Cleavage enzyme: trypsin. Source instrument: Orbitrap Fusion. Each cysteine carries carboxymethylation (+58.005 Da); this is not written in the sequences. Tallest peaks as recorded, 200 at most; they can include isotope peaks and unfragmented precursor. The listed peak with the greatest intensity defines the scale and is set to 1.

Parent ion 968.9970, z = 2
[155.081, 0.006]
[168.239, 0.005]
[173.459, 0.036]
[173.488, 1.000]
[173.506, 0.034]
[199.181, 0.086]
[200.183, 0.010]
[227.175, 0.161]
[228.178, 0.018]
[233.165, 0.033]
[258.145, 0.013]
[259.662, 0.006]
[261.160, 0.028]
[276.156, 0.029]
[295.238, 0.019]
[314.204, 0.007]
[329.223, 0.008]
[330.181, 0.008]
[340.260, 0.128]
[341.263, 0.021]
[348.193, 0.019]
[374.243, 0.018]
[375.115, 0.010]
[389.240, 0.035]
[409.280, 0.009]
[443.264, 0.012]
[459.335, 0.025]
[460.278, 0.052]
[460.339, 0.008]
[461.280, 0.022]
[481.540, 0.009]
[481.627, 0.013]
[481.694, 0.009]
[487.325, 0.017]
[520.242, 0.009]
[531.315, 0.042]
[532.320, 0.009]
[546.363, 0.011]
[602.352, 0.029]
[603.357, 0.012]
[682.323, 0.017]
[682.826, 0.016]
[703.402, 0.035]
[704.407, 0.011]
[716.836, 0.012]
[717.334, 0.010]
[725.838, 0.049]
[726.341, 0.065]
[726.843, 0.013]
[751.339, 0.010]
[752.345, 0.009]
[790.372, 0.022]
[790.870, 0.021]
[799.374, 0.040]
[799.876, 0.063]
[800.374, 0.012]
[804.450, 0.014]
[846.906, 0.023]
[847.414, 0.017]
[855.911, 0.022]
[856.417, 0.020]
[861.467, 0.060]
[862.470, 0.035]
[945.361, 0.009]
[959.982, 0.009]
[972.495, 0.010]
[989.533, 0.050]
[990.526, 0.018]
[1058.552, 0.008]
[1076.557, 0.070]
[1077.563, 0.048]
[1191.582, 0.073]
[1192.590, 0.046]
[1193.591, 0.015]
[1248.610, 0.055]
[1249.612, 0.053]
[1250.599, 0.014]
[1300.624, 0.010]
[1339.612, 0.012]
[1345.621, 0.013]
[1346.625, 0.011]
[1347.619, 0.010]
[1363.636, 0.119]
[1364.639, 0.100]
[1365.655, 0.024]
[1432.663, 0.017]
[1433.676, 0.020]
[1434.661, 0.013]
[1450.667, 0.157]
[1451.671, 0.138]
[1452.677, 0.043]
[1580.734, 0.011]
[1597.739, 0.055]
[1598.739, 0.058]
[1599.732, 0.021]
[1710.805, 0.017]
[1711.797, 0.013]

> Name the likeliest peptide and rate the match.
LLLFSDGN[Deamidated]SQGTTAAAIEK, near certain, 99%

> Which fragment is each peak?
276.156  y2
389.240  y3
460.278  y4
531.315  y5
602.352  y6
703.402  y7
804.450  y8
861.467  y9
989.533  y10
1076.557  y11
1191.582  y12
1248.610  y13
1363.636  y14
682.323  y14^2+
1450.667  y15
725.838  y15^2+
1597.739  y16
799.374  y16^2+
1710.805  y17
855.911  y17^2+
227.175  b2
340.260  b3
487.325  b4
258.145  y2-H2O
972.495  y10-NH3
1058.552  y11-H2O
1345.621  y14-H2O
1432.663  y15-H2O
716.836  y15-H2O^2+
790.372  y16-H2O^2+
846.906  y17-H2O^2+
199.181  a2
459.335  a4
233.165  int(LF-CO)
261.160  int(LF)
330.181  int(LFS-H2O)
348.193  int(LFS)
374.243  int(LLF)
375.115  int(SDGN[Deamidated])
461.280  int(LLFS)
200.183  a2 M+1
228.178  b2 M+1
341.263  b3 M+1
460.339  a4 M+1
532.320  y5 M+1
603.357  y6 M+1
682.826  y14^2+ M+1
704.407  y7 M+1
717.334  y15-H2O^2+ M+1
726.341  y15^2+ M+1
726.843  y15^2+ M+2
790.870  y16-H2O^2+ M+1
799.876  y16^2+ M+1
800.374  y16^2+ M+2
847.414  y17-H2O^2+ M+1
856.417  y17^2+ M+1
862.470  y9 M+1
1077.563  y11 M+1
1192.590  y12 M+1
1193.591  y12 M+2
1249.612  y13 M+1
1346.625  y14-H2O M+1
1347.619  y14-H2O M+2
1364.639  y14 M+1
1433.676  y15-H2O M+1
1451.671  y15 M+1
1452.677  y15 M+2
1598.739  y16 M+1
1599.732  y16 M+2
1711.797  y17 M+1

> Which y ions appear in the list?
y2, y3, y4, y5, y6, y7, y8, y9, y10, y11, y12, y13, y14, y15, y16 and y17.